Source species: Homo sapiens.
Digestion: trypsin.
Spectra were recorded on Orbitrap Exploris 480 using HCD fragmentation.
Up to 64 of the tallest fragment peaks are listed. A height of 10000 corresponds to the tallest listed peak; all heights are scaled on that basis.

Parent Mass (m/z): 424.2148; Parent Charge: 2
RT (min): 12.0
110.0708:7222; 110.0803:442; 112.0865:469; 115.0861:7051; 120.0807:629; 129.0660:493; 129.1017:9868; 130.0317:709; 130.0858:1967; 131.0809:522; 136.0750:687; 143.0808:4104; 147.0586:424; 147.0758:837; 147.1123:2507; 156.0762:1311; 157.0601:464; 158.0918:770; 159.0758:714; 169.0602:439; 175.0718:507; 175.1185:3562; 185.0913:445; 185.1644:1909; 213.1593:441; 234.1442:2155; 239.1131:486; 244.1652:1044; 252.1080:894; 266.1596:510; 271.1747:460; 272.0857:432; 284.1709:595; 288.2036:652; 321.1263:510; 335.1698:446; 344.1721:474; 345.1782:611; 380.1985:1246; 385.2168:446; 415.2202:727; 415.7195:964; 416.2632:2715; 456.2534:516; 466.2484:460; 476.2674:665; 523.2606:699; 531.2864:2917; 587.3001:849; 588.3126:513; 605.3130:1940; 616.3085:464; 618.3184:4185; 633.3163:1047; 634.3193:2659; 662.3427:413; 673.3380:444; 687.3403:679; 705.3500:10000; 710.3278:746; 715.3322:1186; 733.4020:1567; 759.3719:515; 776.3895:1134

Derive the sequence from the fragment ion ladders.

Since the precursor at m/z 424.2148 has charge 2+, its neutral mass is 846.415 Da.

y series, read from the C-terminus, beginning at water plus a proton (19.018):
y1 175.1185: +156.1007 = R
y2 288.2036: +113.0851 = L/I
y3 416.2632: +128.0596 = Q
y4 531.2864: +115.0232 = D
y5 618.3184: +87.0320 = S
y6 705.3500: +87.0316 = S
y7 776.3895: +71.0395 = A
Last y ion to whole peptide (MH+): 71.03 = A

Match = AASSDQLR, mass (calc.) = 846.420 Da. These steps cannot tell L from I.

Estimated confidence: confident
Fragment annotation:
y1	175.1185
y2	288.2036
y3	416.2632
y4	531.2864
y5	618.3184
y6	705.3500
y7	776.3895
b2	143.0808
y1-NH3	158.0918
y2-NH3	271.1747
y6-H2O	687.3403
y6-H2O^2	344.1721
a2	115.0861
int AS-CO	131.0809
int SS-CO	147.0758
int SS-H2O	157.0601
int AS	159.0758
int SS	175.0718
imm R-NH3	112.0865